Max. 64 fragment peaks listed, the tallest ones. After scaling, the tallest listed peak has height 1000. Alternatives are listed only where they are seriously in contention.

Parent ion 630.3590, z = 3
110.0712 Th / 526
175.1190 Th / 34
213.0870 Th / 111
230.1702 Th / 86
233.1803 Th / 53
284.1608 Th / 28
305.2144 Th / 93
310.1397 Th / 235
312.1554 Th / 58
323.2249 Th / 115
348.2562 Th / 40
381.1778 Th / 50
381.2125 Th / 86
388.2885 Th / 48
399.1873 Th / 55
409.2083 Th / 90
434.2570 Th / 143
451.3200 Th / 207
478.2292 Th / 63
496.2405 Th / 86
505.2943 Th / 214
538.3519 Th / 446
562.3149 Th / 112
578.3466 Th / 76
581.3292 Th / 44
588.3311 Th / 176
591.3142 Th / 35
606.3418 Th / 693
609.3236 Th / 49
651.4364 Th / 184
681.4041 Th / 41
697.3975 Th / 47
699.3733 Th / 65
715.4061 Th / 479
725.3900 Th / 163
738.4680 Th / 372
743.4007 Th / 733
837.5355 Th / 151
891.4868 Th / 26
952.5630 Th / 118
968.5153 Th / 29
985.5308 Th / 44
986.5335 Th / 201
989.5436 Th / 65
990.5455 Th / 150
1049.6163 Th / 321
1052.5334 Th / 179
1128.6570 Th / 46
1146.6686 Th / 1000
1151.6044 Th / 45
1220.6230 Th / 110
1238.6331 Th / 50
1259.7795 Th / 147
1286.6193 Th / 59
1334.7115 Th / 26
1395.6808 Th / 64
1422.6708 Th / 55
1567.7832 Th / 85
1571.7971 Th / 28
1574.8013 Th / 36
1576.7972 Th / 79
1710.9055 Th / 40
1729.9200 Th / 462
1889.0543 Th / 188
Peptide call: [TMTpro]-EATHPPDVSISK[TMTpro], probability 99%
Elemental formula: C71[13C]14H139N17[15N]4O26
Theoretical neutral mass: 1888.0551 Da
Share of listed intensity explained: 74%
Cleavages seen: 11 of 11
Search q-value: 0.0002
From protein: Transforming, acidic coiled-coil containing protein 2 (Tacc2, A0A0G2K598)
Taxon: Rattus norvegicus
Precursor neutral mass: 1888.055 Da
Residues whose order the peaks leave open: none
Fragment ions: 451.3200 y1, 538.3519 y2, 651.4364 y3, 738.4680 y4, 837.5355 y5, 952.5630 y6, 1049.6163 y7, 1146.6686 y8, 434.2570 b1, 505.2943 b2, 606.3418 b3, 743.4007 b4, 1052.5334 b7, 1151.6044 b8, 1238.6331 b9, 1128.6570 y8-18, 588.3311 b3-18, 725.3900 b4-18, 1220.6230 b9-18, 578.3466 a3, 715.4061 a4, 1889.0543 prec, 213.0870 int PD, 310.1397 int PPD, 312.1554 int PDV, 399.1873 int PDVS, 409.2083 int PPDV, 496.2405 int PPDVS, 609.3236 int PPDVSI, 110.0712 imm(H), 305.2144 tag ion

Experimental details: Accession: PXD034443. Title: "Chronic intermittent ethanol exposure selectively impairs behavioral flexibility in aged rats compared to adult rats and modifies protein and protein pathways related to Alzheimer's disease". Material from Rattus norvegicus was analysed. The sample: material: hippocampus; time: aged (70 weeks old at start); tmt mix: ethanol gavage and water gavage rats; fraction: 20. Protease: trypsin. Instrument of acquisition: Q Exactive HF.